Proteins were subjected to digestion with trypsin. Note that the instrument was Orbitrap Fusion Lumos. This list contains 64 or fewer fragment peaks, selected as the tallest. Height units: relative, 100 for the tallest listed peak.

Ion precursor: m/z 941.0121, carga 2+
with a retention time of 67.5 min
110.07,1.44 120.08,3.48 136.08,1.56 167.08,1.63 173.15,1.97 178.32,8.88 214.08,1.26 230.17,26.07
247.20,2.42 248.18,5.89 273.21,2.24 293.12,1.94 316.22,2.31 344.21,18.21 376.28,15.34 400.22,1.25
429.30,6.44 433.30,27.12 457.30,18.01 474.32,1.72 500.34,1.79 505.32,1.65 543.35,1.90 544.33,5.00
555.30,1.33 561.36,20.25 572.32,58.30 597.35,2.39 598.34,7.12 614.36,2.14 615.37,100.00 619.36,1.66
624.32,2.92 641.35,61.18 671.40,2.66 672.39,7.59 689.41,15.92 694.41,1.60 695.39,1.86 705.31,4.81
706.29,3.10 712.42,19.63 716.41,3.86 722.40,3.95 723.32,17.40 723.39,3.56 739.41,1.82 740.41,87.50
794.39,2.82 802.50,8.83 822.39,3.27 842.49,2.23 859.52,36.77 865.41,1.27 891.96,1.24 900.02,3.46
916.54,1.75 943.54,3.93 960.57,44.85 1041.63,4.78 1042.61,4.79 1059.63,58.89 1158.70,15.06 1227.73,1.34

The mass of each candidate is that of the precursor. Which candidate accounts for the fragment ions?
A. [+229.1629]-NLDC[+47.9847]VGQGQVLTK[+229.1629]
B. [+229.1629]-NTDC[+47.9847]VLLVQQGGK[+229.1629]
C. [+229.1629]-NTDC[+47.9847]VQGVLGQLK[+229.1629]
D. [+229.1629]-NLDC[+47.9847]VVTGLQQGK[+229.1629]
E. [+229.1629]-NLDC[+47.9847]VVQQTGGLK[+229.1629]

Best fit: D
Matched b and y ions by option: 8 for A, 3 for B, 2 for C, 14 for D and 9 for E.

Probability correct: 90%
Assigned peaks:
  230.17 intact tag
  316.22 a1
  344.21 b1
  376.28 y1
  400.22 internal-TGLQ
  429.30 a2
  433.30 y2
  457.30 b2
  543.35 y3-H2O
  544.33 a3
  555.30 b3-NH3
  561.36 y3
  572.32 b3
  671.40 y4-H2O
  672.39 y4-NH3
  689.41 y4
  705.31 b4-H2O
  706.29 b4-NH3
  723.32 b4
  794.39 a5
  802.50 y5
  822.39 b5
  842.49 y6-NH3
  859.52 y6
  943.54 y7-NH3
  960.57 y7
  1041.63 y8-H2O
  1042.61 y8-NH3
  1059.63 y8
  1158.70 y9